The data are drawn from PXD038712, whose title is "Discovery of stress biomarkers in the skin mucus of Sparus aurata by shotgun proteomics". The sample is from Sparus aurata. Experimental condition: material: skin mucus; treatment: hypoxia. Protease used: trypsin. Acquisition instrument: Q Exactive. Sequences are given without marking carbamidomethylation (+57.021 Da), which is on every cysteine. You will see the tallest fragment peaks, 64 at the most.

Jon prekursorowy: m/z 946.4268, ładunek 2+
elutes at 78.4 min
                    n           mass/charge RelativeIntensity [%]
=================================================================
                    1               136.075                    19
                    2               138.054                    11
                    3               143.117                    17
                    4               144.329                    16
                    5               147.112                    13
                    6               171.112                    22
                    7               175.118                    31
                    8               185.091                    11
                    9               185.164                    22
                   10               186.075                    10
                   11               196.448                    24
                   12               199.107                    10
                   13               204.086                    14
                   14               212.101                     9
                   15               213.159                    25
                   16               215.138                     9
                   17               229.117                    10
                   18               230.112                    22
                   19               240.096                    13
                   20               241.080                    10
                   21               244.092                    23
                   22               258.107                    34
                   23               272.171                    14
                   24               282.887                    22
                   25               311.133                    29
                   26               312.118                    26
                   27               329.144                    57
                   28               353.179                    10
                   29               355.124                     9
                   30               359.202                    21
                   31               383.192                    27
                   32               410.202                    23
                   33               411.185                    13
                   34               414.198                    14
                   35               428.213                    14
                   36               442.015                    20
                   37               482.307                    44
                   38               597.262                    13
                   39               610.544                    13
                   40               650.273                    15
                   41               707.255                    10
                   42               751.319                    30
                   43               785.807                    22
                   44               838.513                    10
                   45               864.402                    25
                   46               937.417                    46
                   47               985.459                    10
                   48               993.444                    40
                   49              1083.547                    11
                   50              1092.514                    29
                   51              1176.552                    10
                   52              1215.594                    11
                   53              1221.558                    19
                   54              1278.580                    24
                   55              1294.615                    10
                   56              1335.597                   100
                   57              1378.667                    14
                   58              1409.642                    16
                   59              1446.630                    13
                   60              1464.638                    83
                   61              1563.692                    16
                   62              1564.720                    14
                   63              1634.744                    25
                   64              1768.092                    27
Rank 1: QEAVEGGEVELTCMSPR (99%)
PTMs: only the fixed ones
Elemental formula: C76H126N22O30S2
Calculated monoisotopic mass: 1890.8452 Da
Error: -3.2 ppm
Bonds covered: 14 of 16
Source protein: Cell adhesion molecule 4 (CADM4, A0A671WR42)
Protein positions: 136-152
Protein's organism: Sparus aurata
Peak identities: {"1335.597": "y12", "1464.638": "y13", "329.144": "b3", "937.417": "precursor-H2O++", "993.444": "y8", "258.107": "b2", "175.118": "y1", "751.319": "y6", "1092.514": "y9", "311.133": "b3-H2O", "312.118": "b3-NH3", "1634.744": "y15", "864.402": "y7", "1278.580": "y11", "410.202": "b4-H2O", "244.092": "EGG internal", "171.112": "AV internal", "230.112": "a2", "359.202": "y3", "1221.558": "y10", "143.117": "AV-CO internal", "650.273": "y5", "272.171": "y2", "428.213": "b4", "411.185": "b4-NH3", "240.096": "b2-H2O", "1446.630": "y13-H2O", "185.091": "SP internal", "241.080": "b2-NH3", "229.117": "VE internal", "215.138": "LT internal"}